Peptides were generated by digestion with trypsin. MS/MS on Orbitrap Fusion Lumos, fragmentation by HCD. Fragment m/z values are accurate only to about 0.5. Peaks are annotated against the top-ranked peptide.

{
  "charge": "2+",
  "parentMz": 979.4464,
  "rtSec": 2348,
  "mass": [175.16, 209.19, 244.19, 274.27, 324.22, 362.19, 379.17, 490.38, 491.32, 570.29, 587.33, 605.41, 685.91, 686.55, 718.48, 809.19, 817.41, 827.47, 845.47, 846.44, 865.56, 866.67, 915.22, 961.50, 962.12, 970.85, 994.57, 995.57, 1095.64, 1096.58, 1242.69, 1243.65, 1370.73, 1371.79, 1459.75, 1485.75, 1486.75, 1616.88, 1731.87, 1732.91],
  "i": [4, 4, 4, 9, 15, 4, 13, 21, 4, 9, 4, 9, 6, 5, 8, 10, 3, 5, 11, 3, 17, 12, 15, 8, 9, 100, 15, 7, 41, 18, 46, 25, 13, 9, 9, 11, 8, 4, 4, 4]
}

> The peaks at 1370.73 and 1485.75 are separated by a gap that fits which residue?
With a residue mass of 115.03, aspartate (D) matches the gap of 115.02.

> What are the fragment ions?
[(175.16, "y1"), (209.19, "b2-H2O"), (274.27, "y2"), (324.22, "b3-H2O"), (490.38, "y4"), (491.32, "y4 13C"), (570.29, "b5-H2O"), (587.33, "y5-H2O"), (605.41, "y5"), (685.91, "y11^2"), (718.48, "y6"), (809.19, "y13^2"), (845.47, "b7-H2O"), (865.56, "y7"), (915.22, "y15^2"), (970.85, "precursor-H2O^2"), (994.57, "y8"), (995.57, "y8 13C"), (1095.64, "y9"), (1096.58, "y9 13C"), (1242.69, "y10"), (1243.65, "y10 13C"), (1370.73, "y11"), (1371.79, "y11 13C"), (1485.75, "y12"), (1486.75, "y12 13C"), (1616.88, "y13"), (1731.87, "y14"), (1732.91, "y14 13C")]

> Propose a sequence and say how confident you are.
#1 EPDMDKFTEFLDSEVR | very high

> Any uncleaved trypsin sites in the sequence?
1, located after K6.

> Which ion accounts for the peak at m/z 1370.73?
m/z 1370.73 = y11; the last 11 residues (KFTEFLDSEVR), charge 1+.